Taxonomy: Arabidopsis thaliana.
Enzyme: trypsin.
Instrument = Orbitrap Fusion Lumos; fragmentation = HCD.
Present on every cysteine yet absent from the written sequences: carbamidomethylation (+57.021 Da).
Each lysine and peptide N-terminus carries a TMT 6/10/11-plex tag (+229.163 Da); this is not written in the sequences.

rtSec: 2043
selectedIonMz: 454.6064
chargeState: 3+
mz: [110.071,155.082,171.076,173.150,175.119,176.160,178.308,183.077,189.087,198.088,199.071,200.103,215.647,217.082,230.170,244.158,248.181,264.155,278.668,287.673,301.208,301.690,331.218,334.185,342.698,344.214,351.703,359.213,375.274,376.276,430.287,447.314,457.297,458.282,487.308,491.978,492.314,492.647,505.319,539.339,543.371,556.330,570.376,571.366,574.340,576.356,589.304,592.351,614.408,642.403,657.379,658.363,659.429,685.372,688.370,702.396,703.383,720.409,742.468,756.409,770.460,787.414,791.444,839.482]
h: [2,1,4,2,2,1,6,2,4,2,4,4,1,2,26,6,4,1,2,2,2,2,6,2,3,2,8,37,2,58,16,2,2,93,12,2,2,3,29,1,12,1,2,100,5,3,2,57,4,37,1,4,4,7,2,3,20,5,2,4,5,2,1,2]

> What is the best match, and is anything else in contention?
EVLAQSEK
Match probability: 0.99

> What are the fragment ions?
y(1) at 376.276; y(2) at 505.319; y(3) at 592.351; y(4) at 720.409; y(5) at 791.444; b(1) at 359.213; b(2) at 458.282; b(3) at 571.366; b(4) at 642.403; b(5) at 770.460; y(2)-H2O at 487.308; y(2)-H2O++ at 244.158; y(3)-H2O at 574.340; y(3)-H2O++ at 287.673; y(4)-H2O at 702.396; y(4)-NH3 at 703.383; y(4)-H2O++ at 351.703; b(6)-H2O at 839.482; a(1) at 331.218; a(2) at 430.287; a(3) at 543.371; a(4) at 614.408; a(5) at 742.468; int SE-CO at 189.087; int SE-H2O at 199.071; int AQ at 200.103; int SE at 217.082; intact tag at 230.170

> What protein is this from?
Nuclear pore complex protein NUP1 (NUP1, Q9CAF4), residues 495 to 502 (shared; other genes: 2).

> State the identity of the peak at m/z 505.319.
Identity of m/z 505.319: y(2) - the last 2 residues (EK), charge 1+.

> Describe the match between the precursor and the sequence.
Referenced to the computed m/z of 454.6062, the error is +0.4 ppm.